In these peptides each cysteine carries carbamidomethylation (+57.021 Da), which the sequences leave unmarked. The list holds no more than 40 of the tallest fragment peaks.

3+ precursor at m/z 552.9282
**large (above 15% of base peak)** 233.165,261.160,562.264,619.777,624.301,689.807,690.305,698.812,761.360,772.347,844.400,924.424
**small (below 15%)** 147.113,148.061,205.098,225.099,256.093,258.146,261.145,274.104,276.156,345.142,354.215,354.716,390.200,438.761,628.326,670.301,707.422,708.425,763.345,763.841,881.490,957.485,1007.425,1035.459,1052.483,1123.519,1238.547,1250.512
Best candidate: IFGTDAQYHAYNEK [99%]
Elemental formula: C75H105N19O24
Theoretical neutral mass: 1655.7580 Da
Mass error: +2.9 ppm
Cleavages seen: 12 of 13
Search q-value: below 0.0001
Observed mass: 1655.763 Da
Stretches of unproven order: A10-Y11
Fragment assignments:
y1	147.113
int. FG	205.098
a2	233.165
int. GTD-H2O	256.093
y2-H2O	258.146
b2	261.160
int. GTD	274.104
y2	276.156
int. GTDA	345.142
y3	390.200
y9(2+)	562.264
y10(2+)	619.777
y5	624.301
y11(2+)	670.301
y12-H2O(2+)	689.807
y12-NH3(2+)	690.305
y12(2+)	698.812
y6	761.360
y13-H2O(2+)	763.345
y13-NH3(2+)	763.841
y13(2+)	772.347
y7	924.424
y8-NH3	1035.459
y8	1052.483
y9	1123.519
y10	1238.547

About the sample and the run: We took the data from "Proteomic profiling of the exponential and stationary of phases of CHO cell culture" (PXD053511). organism=Cricetulus griseus. The protease used was trypsin. Instrument: Orbitrap Eclipse (fragmentation by HCD).